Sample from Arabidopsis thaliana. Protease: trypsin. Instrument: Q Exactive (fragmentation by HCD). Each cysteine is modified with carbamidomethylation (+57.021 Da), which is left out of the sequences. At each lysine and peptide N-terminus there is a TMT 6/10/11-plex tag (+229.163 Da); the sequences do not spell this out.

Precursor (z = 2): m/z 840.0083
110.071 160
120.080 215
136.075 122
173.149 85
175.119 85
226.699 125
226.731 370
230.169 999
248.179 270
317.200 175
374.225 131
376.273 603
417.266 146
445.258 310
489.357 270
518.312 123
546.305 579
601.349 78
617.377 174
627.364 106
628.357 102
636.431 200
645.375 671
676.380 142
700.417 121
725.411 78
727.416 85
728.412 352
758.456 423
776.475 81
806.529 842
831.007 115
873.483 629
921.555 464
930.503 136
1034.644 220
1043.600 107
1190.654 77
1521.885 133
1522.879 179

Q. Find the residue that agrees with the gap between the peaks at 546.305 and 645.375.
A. The separation is 99.070, consistent with valine (V) at residue mass 99.068.

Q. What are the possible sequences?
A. SGATVIN(deam)GLFLK (confident)

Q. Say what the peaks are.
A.
y1+	376.273
y2+	489.357
y3+	636.431
y5+	806.529
y6+	921.555
y7+	1034.644
b1+	317.200
b2+	374.225
b3+	445.258
b4+	546.305
b5+	645.375
b6+	758.456
b7+	873.483
b8+	930.503
b10+	1190.654
b5-H2O+	627.364
a3+	417.266
a4+	518.312
a5+	617.377
parent-H2O++	831.007
Imm-F	120.080
intact tag	230.169

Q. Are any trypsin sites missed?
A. It has none.

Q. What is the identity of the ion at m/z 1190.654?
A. At m/z 1190.654 the ion is b10+, which denotes the first 10 residues (SGATVINGLF), charge 1+.

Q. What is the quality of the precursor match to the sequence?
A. Compared with the calculated m/z (840.0108), the error amounts to -3.0 ppm.